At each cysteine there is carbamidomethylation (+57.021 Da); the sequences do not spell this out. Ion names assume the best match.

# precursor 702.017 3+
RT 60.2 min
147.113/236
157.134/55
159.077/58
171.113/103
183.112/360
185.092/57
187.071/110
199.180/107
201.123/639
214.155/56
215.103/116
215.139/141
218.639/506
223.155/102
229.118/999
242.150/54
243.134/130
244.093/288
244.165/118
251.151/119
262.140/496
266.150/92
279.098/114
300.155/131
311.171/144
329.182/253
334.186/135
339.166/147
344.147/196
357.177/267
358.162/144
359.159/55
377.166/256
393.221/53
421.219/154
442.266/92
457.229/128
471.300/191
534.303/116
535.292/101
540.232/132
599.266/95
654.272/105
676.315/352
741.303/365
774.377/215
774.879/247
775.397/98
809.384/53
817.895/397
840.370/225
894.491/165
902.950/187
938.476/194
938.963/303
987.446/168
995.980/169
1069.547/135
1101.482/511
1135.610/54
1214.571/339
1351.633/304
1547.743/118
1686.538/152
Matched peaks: 147.113 (y1 +K), 262.140 (y2 +D), 377.166 (y3 +D), 540.232 (y4 +Y), 654.272 (y5 +N), 741.303 (y6 +S), 840.370 (y7 +V), 987.446 (y8 +F), 1101.482 (y9 +N), 1214.571 (y10 +I), 1351.633 (y11 +H), 676.315 (y11++), 1547.743 (y13 +PV), 774.377 (y13++), 817.895 (y14++ +S), 902.950 (y16++ +GI), 938.476 (y17++ +A), 995.980 (y18++ +D), 229.118 (b2 +ID), 300.155 (b3 +A), 357.177 (b4 +G), 359.159 (y3-H2O), 599.266 (y10-NH3++), 809.384 (y14-NH3++), 339.166 (b4-H2O), 201.123 (a2), 329.182 (a4), 159.077 (internal-DA-CO), 171.113 (internal-GI), 185.092 (internal-SP), 187.071 (internal-DA), 223.155 (internal-HI-CO), 242.150 (internal-AGI), 244.093 (internal-DAG), 251.151 (internal-HI), 279.098 (internal-YD), 334.186 (internal-PVH), 421.219 (internal-SPVH), 774.879 (y13++ M+1)
Candidates:
1. IDAGISPVHINFVSNYDDK 99%
Modified residues: none; Molecular formula: C94H142N24O31; Theoretical neutral mass: 2103.0273 Da; Share of listed intensity explained: 70%; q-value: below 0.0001; Source protein: RE22711p (jef, Q8SX39); Protein's organism: Drosophila melanogaster

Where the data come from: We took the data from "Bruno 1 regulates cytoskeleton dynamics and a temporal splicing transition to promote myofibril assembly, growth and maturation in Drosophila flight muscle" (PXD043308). The sample was sourced from Drosophila melanogaster. Conditions of this sample: material: flight muscle. Digested with trypsin. Instrument: Q Exactive HF, HCD.